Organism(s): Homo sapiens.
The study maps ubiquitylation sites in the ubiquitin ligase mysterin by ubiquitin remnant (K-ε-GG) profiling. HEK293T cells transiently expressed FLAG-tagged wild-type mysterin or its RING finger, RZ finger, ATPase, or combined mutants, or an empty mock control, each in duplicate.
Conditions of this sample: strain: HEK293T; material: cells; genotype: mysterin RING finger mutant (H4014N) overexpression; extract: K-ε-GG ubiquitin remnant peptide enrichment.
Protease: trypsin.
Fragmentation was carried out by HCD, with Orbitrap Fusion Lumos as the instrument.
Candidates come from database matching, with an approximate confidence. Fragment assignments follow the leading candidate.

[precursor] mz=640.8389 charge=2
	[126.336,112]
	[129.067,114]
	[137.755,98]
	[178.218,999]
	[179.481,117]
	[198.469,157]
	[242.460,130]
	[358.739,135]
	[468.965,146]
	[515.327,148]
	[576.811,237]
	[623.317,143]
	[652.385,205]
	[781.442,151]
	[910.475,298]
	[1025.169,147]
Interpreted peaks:
- y5, 515.327
- y6, 652.385
- y7, 781.442
- y8, 910.475
- y9^2+, 576.811
- b2, 129.067
Possible sequences:
  GAK(+114.04)EEHGGLIR (99%)
Formula: C53H89N19O18
Precursor mass error: -0.0 ppm
Share of listed intensity explained: 35%
Bonds covered: 5 of 10
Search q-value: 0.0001
Taxon: Homo sapiens
Observed mass: 1279.663 Da